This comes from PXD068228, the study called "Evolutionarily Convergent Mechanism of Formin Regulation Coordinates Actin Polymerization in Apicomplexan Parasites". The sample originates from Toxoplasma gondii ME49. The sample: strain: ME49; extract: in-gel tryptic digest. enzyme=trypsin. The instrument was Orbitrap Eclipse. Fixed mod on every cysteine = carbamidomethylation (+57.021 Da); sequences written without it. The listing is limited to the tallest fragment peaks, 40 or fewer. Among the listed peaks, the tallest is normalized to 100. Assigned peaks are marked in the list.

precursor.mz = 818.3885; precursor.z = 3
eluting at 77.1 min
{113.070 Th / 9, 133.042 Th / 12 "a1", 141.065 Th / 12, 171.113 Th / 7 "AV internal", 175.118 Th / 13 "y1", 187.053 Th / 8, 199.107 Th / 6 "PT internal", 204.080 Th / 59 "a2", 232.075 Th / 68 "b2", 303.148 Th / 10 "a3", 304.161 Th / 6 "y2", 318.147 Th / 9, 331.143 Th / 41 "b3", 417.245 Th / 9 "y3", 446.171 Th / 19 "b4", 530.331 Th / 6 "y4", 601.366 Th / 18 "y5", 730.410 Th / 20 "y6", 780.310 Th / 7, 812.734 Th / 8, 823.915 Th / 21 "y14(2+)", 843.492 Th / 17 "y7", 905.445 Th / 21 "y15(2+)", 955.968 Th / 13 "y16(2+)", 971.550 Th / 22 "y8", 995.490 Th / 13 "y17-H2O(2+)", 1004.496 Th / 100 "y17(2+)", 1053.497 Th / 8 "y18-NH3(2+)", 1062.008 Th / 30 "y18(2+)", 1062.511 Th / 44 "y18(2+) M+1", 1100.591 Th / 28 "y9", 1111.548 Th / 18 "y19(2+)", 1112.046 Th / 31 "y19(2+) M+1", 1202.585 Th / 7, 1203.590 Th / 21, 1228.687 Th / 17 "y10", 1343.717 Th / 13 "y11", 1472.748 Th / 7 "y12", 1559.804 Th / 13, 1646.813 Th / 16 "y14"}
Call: CAVDPTYSSEDKEQLEALIER
Probability: 99%
Alternative assignments: none close
Mods: only the fixed ones
Molecular formula: C103H165N27O40S
Precursor mass error: +0.4 ppm
Bonds covered: 18 of 20
Measured neutral mass: 2452.144 Da